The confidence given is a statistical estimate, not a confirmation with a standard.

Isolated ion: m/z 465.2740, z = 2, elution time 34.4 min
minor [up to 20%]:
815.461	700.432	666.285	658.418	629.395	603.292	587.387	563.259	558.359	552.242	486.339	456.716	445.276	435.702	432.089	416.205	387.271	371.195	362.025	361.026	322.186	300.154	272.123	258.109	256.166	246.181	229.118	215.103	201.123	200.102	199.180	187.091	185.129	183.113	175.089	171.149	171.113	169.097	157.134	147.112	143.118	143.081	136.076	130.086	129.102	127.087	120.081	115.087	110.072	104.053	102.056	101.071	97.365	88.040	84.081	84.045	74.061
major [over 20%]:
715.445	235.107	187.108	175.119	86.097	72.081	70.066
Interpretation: DVGATVIVR 99%
Chemical formula: C40H72N12O13
Calculated mass: 928.5342 Da
Matched intensity: 51%
Cleavages seen: 6 of 8
Organism: Paracoccus denitrificans
Neutral mass: 928.533 Da
What each peak is: 86.097 -> Imm-L/I | 187.108 -> a2 | 715.445 -> y7 | 72.081 -> Imm-V | 175.119 -> y1 | 215.103 -> b2 | 272.123 -> b3 | 201.123 -> int TV | 587.387 -> y5 | 183.113 -> int TV-18 | 88.040 -> a1 | 74.061 -> Imm-T | 486.339 -> y4 | 658.418 -> y6 | 387.271 -> y3

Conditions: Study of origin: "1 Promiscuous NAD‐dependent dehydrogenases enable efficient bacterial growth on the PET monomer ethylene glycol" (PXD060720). Sample from Paracoccus denitrificans SD1. Sample conditions: material: cells. Proteins were proteolysed with trypsin. Spectra were recorded on Orbitrap Exploris 480 using HCD fragmentation.